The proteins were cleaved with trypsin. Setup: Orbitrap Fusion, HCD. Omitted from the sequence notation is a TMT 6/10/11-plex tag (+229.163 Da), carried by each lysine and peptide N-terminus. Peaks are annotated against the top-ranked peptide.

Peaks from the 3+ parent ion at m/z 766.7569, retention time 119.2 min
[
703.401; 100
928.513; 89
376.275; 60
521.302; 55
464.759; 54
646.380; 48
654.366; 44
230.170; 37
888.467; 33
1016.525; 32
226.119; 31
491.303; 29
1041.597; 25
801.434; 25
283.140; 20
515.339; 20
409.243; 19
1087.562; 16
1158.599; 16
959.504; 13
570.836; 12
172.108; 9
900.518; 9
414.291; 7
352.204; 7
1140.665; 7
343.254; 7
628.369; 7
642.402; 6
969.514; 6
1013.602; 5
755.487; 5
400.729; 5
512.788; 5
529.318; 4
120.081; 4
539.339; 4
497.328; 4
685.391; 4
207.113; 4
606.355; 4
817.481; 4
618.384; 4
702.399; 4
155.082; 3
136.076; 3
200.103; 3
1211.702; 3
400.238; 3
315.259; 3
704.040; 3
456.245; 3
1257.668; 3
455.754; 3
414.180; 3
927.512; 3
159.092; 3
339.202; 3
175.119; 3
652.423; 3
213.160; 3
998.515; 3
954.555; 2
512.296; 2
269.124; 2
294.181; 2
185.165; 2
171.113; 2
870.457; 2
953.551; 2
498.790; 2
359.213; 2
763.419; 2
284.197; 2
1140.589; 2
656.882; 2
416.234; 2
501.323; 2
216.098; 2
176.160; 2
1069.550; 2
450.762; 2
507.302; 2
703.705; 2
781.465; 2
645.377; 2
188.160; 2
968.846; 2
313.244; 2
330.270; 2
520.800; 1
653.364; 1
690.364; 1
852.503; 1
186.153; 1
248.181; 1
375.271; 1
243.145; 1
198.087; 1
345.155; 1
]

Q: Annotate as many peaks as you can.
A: 120.081 (imm(F)), 136.076 (imm(Y)), 155.082 (internal-GP), 171.113 (internal-VA), 185.165 (internal-LV-CO), 198.087 (internal-GAS-H2O), 200.103 (internal-AAG), 213.160 (internal-LV), 216.098 (internal-GAS), 226.119 (internal-PQ), 230.170 (intact tag), 283.140 (internal-GPQ), 284.197 (internal-LVA), 315.259 (a1), 339.202 (internal-PQL), 343.254 (b1), 376.275 (y1), 414.180 (internal-MGPQ), 414.291 (b2), 491.303 (y2), 497.328 (b3-H2O), 515.339 (b3), 618.384 (a4), 628.369 (b4-H2O), 646.380 (b4), 654.366 (y3), 685.391 (b5-H2O), 703.401 (b5), 801.434 (y4), 870.457 (y5-H2O), 888.467 (y5), 900.518 (a7), 928.513 (b7), 959.504 (y6), 998.515 (y7-H2O), 1013.602 (a8), 1016.525 (y7), 1041.597 (b8), 1069.550 (y8-H2O), 1087.562 (y8), 1140.589 (y9-H2O), 1140.665 (b9), 1158.599 (y9), 1211.702 (b10), 1257.668 (y10)

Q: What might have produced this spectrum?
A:
#1 LATMGPQLVAAGASFYDK | 99%

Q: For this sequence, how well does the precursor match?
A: The error is -0.3 ppm relative to the theoretical m/z of 766.7571.

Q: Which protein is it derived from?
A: RH47216p (CG10220, A1Z9W2), residues 246 to 263.

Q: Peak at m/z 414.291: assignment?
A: The ion at m/z 414.291 is b2, corresponding to the first 2 residues (LA), charge 1+.